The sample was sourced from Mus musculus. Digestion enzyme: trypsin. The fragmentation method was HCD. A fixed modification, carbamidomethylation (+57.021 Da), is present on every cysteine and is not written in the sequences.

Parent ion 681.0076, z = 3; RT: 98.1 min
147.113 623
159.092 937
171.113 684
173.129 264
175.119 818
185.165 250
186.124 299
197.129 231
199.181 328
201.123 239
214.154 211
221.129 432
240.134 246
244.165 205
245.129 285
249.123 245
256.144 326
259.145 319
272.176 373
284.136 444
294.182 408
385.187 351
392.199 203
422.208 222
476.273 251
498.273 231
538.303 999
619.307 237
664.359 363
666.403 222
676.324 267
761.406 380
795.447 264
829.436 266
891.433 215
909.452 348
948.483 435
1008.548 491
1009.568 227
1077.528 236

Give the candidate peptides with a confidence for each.
TPWLYDQEGGVEKPFFK - 99%

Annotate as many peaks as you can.
- 147.113: y1
- 159.092: Imm-W
- 171.113: a2
- 221.129: y3(2+)
- 245.129: internal-PF
- 294.182: y2
- 385.187: b3
- 392.199: internal-PFF
- 476.273: y8(2+)
- 498.273: b4
- 538.303: y4
- 666.403: y5
- 795.447: y6
- 1008.548: y9

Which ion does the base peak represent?
m/z 538.303 is due to y4, that is, the last 4 residues (PFFK), charge 1+.

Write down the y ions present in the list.
y1, y2, y3, y4, y5, y6, y8 and y9.